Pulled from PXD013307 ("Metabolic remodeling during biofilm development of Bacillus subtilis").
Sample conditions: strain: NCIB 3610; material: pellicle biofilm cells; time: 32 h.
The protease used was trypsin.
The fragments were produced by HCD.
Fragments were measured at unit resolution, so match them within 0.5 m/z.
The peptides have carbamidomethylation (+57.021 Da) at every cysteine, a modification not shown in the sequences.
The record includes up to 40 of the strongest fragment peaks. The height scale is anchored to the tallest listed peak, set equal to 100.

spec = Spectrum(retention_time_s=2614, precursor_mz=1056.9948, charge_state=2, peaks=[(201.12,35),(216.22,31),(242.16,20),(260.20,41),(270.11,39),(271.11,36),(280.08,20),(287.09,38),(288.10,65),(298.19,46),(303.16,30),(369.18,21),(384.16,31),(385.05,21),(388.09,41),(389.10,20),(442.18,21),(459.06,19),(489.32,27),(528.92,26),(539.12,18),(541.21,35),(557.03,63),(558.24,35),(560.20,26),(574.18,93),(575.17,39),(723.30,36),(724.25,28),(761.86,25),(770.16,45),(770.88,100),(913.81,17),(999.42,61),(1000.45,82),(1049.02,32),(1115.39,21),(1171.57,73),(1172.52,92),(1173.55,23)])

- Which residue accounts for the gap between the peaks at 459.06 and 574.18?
  Peak-to-peak difference 115.12; matches aspartate (D), residue mass 115.03.

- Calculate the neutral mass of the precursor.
  Result 2111.975 Da; calc: (m/z − 1.00728) × 2.

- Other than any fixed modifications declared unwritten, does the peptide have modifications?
  No, none to report.

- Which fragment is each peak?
  y2 (303.16), y3 (489.32), y4 (560.20), y5 (723.30), y9 (1171.57), y13 2+ (770.88), y16 2+ (913.81), b2 (288.10), b4 (459.06), b5 (574.18), b2-H2O (270.11), b3-H2O (384.16), b4-NH3 (442.18), a2 (260.20), y7 or b10 (999.42), b5 isotope (575.17)

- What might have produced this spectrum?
  WTNGDPVTAGDFEYAWKR, confident

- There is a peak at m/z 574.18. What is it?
  The m/z 574.18 peak is b5, meaning the first 5 residues (WTNGD), charge 1+.